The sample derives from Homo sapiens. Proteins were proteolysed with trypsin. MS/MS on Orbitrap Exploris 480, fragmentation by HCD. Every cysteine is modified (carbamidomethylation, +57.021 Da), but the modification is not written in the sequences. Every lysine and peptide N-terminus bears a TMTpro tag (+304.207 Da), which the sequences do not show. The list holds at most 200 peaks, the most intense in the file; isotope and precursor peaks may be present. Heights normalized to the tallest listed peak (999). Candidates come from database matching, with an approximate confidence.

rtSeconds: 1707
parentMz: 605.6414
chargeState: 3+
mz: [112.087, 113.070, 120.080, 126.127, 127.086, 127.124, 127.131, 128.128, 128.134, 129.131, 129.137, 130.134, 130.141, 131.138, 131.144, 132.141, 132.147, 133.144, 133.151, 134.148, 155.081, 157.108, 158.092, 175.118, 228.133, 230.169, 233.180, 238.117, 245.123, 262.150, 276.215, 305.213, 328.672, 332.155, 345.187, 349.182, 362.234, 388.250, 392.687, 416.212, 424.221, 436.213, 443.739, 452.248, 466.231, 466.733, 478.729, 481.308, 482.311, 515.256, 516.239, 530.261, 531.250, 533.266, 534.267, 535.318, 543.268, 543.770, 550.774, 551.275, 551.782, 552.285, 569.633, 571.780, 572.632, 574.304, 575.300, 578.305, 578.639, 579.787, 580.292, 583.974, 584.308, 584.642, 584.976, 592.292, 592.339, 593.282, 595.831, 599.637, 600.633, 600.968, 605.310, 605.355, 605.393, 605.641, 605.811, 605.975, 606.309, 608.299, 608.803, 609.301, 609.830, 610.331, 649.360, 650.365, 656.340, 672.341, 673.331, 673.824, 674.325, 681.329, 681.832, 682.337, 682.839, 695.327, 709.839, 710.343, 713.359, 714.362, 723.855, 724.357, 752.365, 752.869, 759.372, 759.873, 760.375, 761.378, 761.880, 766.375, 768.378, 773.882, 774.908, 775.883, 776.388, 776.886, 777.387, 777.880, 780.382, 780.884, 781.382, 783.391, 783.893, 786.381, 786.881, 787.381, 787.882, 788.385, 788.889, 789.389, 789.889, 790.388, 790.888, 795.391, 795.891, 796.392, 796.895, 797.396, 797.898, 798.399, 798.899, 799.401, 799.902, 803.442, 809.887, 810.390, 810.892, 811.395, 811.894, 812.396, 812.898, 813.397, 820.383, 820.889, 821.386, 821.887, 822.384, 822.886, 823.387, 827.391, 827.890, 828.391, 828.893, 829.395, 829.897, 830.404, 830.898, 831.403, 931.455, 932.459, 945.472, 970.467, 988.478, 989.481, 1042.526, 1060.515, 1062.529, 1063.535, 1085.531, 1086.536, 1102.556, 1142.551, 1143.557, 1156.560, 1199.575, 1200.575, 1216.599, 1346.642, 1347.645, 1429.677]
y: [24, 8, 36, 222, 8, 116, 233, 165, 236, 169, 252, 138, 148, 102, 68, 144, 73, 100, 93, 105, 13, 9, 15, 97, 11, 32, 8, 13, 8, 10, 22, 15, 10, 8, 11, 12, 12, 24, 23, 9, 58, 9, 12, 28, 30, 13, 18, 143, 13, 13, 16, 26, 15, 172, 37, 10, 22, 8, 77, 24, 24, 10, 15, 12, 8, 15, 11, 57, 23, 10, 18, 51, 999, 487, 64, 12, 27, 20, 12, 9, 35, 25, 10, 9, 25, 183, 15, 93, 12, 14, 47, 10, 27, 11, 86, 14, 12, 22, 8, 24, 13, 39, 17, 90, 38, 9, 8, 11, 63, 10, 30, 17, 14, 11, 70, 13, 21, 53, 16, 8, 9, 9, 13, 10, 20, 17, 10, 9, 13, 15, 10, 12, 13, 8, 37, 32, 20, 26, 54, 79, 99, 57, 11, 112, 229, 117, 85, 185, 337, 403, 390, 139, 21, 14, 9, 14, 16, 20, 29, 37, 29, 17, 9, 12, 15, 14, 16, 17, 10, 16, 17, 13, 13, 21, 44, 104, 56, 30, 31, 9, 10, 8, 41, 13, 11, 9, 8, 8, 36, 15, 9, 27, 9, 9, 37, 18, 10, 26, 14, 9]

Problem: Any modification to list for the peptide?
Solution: Yes, this peptide has oxidation on M1.

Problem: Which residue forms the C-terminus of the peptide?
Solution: Arginine (R)

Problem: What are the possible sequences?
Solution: M[Oxidation]FGGPGTASRPSSSR
Probability: 0.99

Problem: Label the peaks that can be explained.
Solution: immonium R-17 = 112.087 | immonium F = 120.080 | tag reporter = 126.127 | tag reporter = 127.124 | tag reporter = 127.131 | tag reporter = 128.128 | tag reporter = 128.134 | tag reporter = 129.131 | tag reporter = 129.137 | tag reporter = 130.134 | tag reporter = 130.141 | tag reporter = 131.138 | tag reporter = 131.144 | tag reporter = 132.141 | tag reporter = 132.147 | tag reporter = 133.144 | tag reporter = 133.151 | tag reporter = 134.148 | y1-18 = 157.108 | y1-17 = 158.092 | y1 = 175.118 | y2-17 = 245.123 | y2 = 262.150 | cleaved tag = 305.213 | y3-17 = 332.155 | y6^2 = 345.187 | y3 = 349.182 | y8^2 = 424.221 | y4 = 436.213 | b1 = 452.248 | y9-17^2 = 466.231 | y9-17^2 13C = 466.733 | y5-18 = 515.256 | y5-17 = 516.239 | y5 = 533.266 | y5 13C = 534.267 | b2-64 = 535.318 | y11-17^2 = 543.268 | y11-17^2 13C = 543.770 | y12-17^2 = 571.780 | y12^2 = 580.292 | precursor-64^3 = 584.308 | precursor-64^3 13C = 584.642 | precursor-64^3 13C2 = 584.976 | b3-64 = 592.339 | precursor-18^3 = 599.637 | precursor^3 = 605.641 | precursor^3 13C = 605.975 | precursor^3 13C2 = 606.309 | y13^2 = 608.803 | y13^2 13C = 609.301 | b4-64 = 649.360 | b4-64 13C = 650.365 | b3 = 656.340 | y6-17 = 672.341 | y14-18^2 = 673.331 | y14-17^2 = 673.824 | y14-17^2 13C = 674.325 | y14^2 = 682.337 | y14^2 13C = 682.839 | b4 = 713.359 | b4 13C = 714.362 | y7-17 = 759.372 | y7-17 13C = 760.375 | b13-18^2 = 768.378 | b14-18^2 = 811.894 | b14-17^2 = 812.396 | b14-17^2 13C = 812.898 | b14-17^2 13C2 = 813.397 | y8-17 = 830.404 | y8-17 13C = 831.403 | y9-17 = 931.455 | y9-17 13C = 932.459 | y10-17 = 988.478 | y10-17 13C = 989.481 | y11-17 = 1085.531 | y11-17 13C = 1086.536 | y11 = 1102.556 | y12-17 = 1142.551 | y12-17 13C = 1143.557 | y13-17 = 1199.575 | y13-17 13C = 1200.575 | y13 = 1216.599 | y14-17 = 1346.642 | y14-17 13C = 1347.645

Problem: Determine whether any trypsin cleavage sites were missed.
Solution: Missed sites: 0.